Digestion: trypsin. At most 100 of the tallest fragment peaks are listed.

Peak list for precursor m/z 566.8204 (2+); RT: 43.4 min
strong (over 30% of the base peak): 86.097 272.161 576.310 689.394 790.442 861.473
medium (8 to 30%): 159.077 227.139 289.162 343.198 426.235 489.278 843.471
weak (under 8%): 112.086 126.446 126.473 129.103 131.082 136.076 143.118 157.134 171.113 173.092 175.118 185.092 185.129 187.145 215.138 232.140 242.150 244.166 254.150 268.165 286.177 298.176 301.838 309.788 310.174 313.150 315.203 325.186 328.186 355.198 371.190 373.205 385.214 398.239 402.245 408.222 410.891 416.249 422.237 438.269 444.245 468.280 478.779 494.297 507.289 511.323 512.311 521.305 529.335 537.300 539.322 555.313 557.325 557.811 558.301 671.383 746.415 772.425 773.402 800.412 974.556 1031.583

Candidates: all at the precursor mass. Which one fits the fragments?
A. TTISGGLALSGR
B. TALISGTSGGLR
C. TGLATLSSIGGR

It's C: TGLATLSSIGGR. b and y ions matched in the spectrum: 3 for A, 6 for B and 16 for C.

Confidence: secure
Identified fragments: 86.097 = imm L/I, 112.086 = imm R-NH3, 131.082 = a2, 143.118 = internal-GL-CO, 157.134 = internal-LA-CO, 159.077 = b2, 171.113 = internal-GL, 173.092 = internal-AT, 175.118 = y1, 185.129 = internal-LA, 187.145 = internal-TL-CO, 215.138 = internal-TL, 232.140 = y2, 242.150 = internal-GLA, 244.166 = a3, 254.150 = b3-H2O, 268.165 = internal-LAT-H2O, 272.161 = b3, 286.177 = internal-LAT, 289.162 = y3, 315.203 = a4, 325.186 = b4-H2O, 343.198 = b4, 373.205 = internal-ATLS, 402.245 = y4, 416.249 = a5, 422.237 = y9-H2O^2, 426.235 = b5-H2O, 444.245 = b5, 478.779 = y10-H2O^2, 489.278 = y5, 507.289 = y11-H2O^2, 529.335 = a6, 539.322 = b6-H2O, 557.325 = b6, 557.811 = precursor-H2O^2, 558.301 = precursor-NH3^2, 576.310 = y6, 671.383 = y7-H2O, 689.394 = y7, 772.425 = y8-H2O, 790.442 = y8, 843.471 = y9-H2O, 861.473 = y9, 974.556 = y10, 1031.583 = y11